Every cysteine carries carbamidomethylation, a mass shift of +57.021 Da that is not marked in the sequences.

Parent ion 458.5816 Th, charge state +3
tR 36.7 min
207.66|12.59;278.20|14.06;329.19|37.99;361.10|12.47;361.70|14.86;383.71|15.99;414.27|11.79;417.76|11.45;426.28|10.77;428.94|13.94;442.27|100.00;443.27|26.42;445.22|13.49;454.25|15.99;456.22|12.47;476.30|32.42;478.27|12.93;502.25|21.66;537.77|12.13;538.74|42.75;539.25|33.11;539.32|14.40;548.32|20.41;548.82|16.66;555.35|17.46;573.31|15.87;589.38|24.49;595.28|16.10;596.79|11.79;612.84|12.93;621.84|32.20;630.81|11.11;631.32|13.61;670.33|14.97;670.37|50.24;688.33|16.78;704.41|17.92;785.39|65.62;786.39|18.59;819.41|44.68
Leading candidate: GRDLLDDLKSEL
Confidence: 0.95
Close rivals: GRDLIDDLKSEL - 0.05
Formula: C58H100N16O22; Mass error: +2.3 ppm; Backbone bonds with an ion: 7 of 11; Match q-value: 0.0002; Order taken from the database: G1-D3, K9-E11
Matched peaks, taking the likeliest candidate: 476.30 = y4 | 589.38 = y5 +L | 704.41 = y6 +D | 819.41 = y7 +D | 329.19 = b3 +GRD | 442.27 = b4 +L | 555.35 = b5 +L | 278.20 = b5^2+ | 670.37 = b6 +D | 785.39 = b7 +D | 621.84 = b11^2+ | 548.32 = b10-H2O^2+ | 612.84 = b11-H2O^2+ | 414.27 = a4 | 443.27 = b4 isotope | 786.39 = b7 isotope

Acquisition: organism=Homo sapiens. Conditions of this sample: material: neural retina; clinical group: healthy (no visual impairment). The protease here was chymotrypsin. Spectrometer: timsTOF Pro 2. Fragment masses are of low resolution, good to about 0.5 m/z.